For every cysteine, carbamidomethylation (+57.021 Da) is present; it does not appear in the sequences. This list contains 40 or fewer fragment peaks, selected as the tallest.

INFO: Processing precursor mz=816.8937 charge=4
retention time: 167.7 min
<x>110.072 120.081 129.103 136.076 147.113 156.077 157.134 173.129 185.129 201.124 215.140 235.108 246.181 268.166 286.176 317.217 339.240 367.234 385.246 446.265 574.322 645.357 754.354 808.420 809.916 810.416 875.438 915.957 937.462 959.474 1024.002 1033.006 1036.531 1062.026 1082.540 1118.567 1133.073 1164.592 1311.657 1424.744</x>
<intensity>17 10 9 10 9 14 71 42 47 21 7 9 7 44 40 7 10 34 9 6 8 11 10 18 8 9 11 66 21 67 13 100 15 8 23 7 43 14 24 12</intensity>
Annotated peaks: none
Top hit: no confident match
Measured neutral mass: 3263.546 Da

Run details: Sample conditions: organism: Gallus gallus; fraction: high-pH fraction 7. The digestion used trypsin. The fragmentation method was HCD, and the measurements were made on Q Exactive.